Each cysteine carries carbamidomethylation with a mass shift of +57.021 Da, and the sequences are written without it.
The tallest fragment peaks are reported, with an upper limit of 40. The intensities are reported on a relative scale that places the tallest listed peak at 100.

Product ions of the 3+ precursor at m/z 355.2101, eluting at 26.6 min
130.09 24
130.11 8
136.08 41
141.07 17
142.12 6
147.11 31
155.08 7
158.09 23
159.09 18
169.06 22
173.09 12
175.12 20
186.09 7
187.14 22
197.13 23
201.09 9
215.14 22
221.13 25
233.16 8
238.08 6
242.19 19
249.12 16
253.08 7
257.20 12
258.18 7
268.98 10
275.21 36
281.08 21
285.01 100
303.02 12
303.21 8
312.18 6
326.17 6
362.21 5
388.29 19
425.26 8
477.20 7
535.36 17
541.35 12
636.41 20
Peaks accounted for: 147.11: y1 +K; 275.21: y2 +K; 388.29: y3 +I; 535.36: y4 +F; 636.41: y5 +T; 186.09: b2 +NA; 130.09: y1-NH3; 257.20: y2-H2O; 258.18: y2-NH3; 169.06: b2-NH3; 158.09: a2; 362.21: internal ITF
Proposed sequence: NAEITFIKK, 99%
Chemical formula: C49H82N12O14
Intensity explained: 32%
Cleavages seen: 6 of 8
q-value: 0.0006
Organism: Equus caballus

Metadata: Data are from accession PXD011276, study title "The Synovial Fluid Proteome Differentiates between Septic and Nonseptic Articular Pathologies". Species sampled: Equus caballus. The sample: material: synovial fluid; health: healthy; collection: post mortem, abattoir; extract: ProteoMiner low-abundance protein enrichment, on-bead tryptic digest. Proteins were digested with trypsin. Mass spectrometer used: Q Exactive.